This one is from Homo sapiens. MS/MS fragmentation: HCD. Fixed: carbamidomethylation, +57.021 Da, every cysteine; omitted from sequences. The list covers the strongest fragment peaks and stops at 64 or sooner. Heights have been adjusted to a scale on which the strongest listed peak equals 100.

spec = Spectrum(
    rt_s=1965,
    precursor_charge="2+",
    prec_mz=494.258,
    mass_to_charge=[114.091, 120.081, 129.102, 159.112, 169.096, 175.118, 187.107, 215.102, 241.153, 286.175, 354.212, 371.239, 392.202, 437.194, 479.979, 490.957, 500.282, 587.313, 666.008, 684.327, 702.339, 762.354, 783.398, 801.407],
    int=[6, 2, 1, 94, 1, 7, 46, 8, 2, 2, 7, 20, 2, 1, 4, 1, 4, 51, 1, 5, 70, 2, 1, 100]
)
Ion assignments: 159.112 a_2+; 169.096 b_2-H2O+; 175.118 y_1+; 187.107 b_2+; 215.102 internal VD; 286.175 b_3+; 354.212 y_3-NH3+; 371.239 y_3+; 392.202 y_7-H2O++; 500.282 y_4+; 587.313 y_5+; 684.327 y_6-H2O+; 702.339 y_6+; 783.398 y_7-H2O+; 801.407 y_7+
Possible peptides:
1. SVVDSEPVR: very high, 99%
Modifications: none
Theoretical neutral mass: 986.5033 Da
Matched intensity: 95%
Cleavages seen: 6 of 8
Taxon: Homo sapiens
Order not shown by the fragments: S1-V2, P7-V8